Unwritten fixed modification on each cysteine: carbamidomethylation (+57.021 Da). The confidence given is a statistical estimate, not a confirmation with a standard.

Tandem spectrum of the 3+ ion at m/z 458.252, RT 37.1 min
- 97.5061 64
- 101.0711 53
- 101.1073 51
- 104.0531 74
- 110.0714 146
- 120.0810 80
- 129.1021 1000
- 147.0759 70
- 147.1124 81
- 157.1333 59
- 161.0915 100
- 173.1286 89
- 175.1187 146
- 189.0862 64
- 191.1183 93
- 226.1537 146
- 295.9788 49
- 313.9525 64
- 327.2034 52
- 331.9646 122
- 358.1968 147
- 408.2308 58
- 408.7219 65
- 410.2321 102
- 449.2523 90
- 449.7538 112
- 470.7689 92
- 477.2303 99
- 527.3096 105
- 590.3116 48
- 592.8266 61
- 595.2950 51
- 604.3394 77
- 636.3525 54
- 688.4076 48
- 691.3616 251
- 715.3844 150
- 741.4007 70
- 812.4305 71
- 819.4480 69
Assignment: TSMLKAHQVTTR
Conf.: 99%
Elemental formula: C57H101N19O18S | Monoisotopic mass: 1371.7293 Da | Bond coverage: 8 of 11 | Residues whose order the peaks leave open: Q8-T11
Peaks accounted for:
175.1187	y1
604.3394	y5
741.4007	y6
812.4305	y7
470.7689	y8++
527.3096	y9++
592.8266	y10++
636.3525	y11++
189.0862	b2
161.0915	a2
101.0711	imm(Q)
101.1073	imm(K)
104.0531	imm(M)
110.0714	imm(H)

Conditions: Organisms in this study: Homo sapiens and Mus musculus. Digestion protease: trypsin. Instrument of acquisition: Q Exactive.